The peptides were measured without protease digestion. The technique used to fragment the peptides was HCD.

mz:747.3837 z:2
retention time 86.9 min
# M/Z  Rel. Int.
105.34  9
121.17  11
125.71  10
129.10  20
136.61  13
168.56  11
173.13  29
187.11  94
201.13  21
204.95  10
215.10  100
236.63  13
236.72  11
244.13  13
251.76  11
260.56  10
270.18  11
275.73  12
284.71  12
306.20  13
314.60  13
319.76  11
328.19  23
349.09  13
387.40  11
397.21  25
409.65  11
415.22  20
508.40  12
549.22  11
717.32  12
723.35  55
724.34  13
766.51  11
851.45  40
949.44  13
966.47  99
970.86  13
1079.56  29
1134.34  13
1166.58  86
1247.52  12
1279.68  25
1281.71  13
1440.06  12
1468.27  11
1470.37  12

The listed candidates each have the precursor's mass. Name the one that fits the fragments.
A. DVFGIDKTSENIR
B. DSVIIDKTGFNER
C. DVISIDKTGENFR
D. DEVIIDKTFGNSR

C, which is DVISIDKTGENFR.

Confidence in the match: 0.99
Annotated peaks: [(723.35, "y6"), (851.45, "y7"), (966.47, "y8"), (1079.56, "y9"), (1166.58, "y10"), (1279.68, "y11"), (215.10, "b2"), (328.19, "b3"), (415.22, "b4"), (949.44, "y8-NH3"), (397.21, "b4-H2O"), (187.11, "a2"), (173.13, "internal IS-CO"), (201.13, "internal IS"), (244.13, "internal DK")]